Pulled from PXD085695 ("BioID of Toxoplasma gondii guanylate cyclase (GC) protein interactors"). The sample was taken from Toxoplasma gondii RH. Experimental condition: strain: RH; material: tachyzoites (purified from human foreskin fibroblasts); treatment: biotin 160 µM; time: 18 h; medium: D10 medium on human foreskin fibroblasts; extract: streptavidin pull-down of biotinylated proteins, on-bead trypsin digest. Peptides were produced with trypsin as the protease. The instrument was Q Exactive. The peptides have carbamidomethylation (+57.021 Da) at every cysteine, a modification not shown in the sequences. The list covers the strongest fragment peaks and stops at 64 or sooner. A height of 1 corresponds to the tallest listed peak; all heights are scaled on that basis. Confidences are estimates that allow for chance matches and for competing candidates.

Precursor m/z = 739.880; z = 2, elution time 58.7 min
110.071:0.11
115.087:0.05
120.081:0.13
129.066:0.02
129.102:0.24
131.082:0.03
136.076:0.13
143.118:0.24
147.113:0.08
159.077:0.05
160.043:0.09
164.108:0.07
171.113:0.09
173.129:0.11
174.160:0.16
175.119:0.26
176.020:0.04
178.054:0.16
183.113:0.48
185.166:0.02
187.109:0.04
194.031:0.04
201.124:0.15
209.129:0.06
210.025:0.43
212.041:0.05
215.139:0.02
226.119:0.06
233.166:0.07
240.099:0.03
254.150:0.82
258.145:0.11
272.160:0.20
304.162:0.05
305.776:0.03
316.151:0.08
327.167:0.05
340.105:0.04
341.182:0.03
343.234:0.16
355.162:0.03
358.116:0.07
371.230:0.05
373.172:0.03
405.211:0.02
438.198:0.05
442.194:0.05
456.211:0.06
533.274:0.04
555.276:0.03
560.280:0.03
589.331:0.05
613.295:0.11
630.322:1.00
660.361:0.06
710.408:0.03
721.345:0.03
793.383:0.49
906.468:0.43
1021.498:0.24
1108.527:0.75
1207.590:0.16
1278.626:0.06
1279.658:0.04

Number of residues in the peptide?
Residue count: 13.

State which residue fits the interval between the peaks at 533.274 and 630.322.
They sit 97.048 apart, and that matches proline (P) (residue mass 97.053).

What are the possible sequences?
{"LSAVSDLYPQTER": "99%"}

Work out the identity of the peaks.
630.322 y5
254.150 b3-H2O
1108.527 y9
793.383 y6
183.113 b2-H2O
906.468 y7
175.119 y1
143.118 AV-CO internal
1021.498 y8
272.160 b3
1207.590 y10
343.234 a4
201.124 b2
136.076 imm. Y
613.295 y5-NH3
173.129 a2
258.145 SAV internal
171.113 AV internal
316.151 SDL internal
1278.626 y11
456.211 PQTE internal
226.119 PQ internal
371.230 b4
159.077 SA internal
327.167 PQT internal
304.162 y2
533.274 y4
187.109 VS internal
373.172 AVSD internal
131.082 SA-CO internal
555.276 b6-H2O
405.211 y3

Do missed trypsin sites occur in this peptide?
No site was missed.